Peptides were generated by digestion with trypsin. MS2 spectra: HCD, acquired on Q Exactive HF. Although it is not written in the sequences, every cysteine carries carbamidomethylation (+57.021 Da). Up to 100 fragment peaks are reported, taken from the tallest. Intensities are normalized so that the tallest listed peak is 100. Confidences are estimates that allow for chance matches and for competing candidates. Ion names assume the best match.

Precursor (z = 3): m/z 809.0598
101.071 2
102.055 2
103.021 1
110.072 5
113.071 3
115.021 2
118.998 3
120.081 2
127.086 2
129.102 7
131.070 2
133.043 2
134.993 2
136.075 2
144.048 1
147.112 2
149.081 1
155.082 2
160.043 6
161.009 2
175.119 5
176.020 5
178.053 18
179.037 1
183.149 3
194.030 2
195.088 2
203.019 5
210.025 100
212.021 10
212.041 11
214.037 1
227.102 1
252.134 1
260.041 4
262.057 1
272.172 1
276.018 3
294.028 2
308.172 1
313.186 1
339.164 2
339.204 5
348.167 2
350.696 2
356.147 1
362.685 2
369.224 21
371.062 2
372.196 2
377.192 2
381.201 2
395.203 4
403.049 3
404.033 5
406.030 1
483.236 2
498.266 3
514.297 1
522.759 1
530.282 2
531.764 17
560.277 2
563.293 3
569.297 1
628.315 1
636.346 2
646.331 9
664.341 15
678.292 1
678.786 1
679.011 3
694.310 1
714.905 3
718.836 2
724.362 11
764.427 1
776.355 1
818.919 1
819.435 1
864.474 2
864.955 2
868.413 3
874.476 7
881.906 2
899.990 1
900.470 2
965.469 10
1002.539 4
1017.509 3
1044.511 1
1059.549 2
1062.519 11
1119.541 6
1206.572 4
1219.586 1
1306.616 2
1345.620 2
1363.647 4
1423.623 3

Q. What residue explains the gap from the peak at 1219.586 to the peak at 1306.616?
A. Observed difference: 87.030. Matching residue: serine (S). Residue mass: 87.032.

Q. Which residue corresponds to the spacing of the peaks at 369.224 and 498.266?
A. With a residue mass of 129.043, glutamate (E) matches the gap of 129.042.

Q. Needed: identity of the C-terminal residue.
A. The residue is arginine (R).

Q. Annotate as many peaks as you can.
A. y1+ +R 175.119, y2+ +P 272.172, y3+ +P 369.224, y4+ +E 498.266, y6+ +PE 724.362, y6++ 362.685, y8+ +GS 868.413, y9+ +P 965.469, y9++ 483.236, y10+ +P 1062.519, y10++ 531.764, y11+ +G 1119.541, y11++ 560.277, y12+ +S 1206.572, y14+ +GC 1423.623, y15++ +Q 776.355, b2+ +HG 195.088, b3+ +L 308.172, b4+ +S 395.203, b6+ +PA 563.293, b7+ +T 664.341, b8++ +P 381.201, b9+ +I 874.476, b10+ +Q 1002.539, b11+ +G 1059.549, b11++ 530.282, b12+ +C 1219.586, b13+ +S 1306.616, b14+ +G 1363.647, y10-H2O+ 1044.511, y10-H2O++ 522.759, b4-H2O+ 377.192, b7-H2O+ 646.331, b8-H2O++ 372.196, b14-H2O+ 1345.620, a7+ 636.346, int. GPP 252.134, int. SGPP 339.164, int. PIQ 339.204, int. PEE 356.147, immonium Q 101.071, immonium E 102.055, immonium H 110.072, immonium C(cam) 133.043

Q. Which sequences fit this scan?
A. HGLSPATPIQGCSGPPGSPEEPPR
Probability correct: 99%